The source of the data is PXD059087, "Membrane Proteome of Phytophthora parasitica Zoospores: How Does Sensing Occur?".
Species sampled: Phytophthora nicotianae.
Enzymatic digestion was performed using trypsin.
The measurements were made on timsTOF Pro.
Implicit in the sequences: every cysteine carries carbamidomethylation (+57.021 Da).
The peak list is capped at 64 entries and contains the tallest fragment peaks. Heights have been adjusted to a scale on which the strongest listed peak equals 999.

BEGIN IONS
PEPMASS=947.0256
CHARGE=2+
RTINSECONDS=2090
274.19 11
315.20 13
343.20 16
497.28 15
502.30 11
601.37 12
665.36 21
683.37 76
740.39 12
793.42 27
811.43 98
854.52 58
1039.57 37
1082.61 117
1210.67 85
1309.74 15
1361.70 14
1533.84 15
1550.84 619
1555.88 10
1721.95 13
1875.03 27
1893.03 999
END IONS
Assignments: 1893.03 -> precursor | 1550.84 -> y16 | 1082.61 -> y10 | 811.43 -> b10 | 1210.67 -> y12 | 683.37 -> b8 | 854.52 -> y8 | 793.42 -> b10-H2O | 665.36 -> b8-H2O | 343.20 -> b4 | 1309.74 -> y13 | 315.20 -> a4 | 601.37 -> y5 | 502.30 -> y4 | 274.19 -> y2
First choice: ATGLPGSVGAPMPGVVLDVR
Probability: 0.90
Modified residues: none
Formula: C83H141N23O25S
Calculated monoisotopic mass: 1892.0190 Da
Intensity explained: 94%
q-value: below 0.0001
Precursor neutral mass: 1892.037 Da
Residues the ladder does not order: A1-L4, P5-S7, G9-A10, P11-M12, P13-V15, L17-D18, V19-R20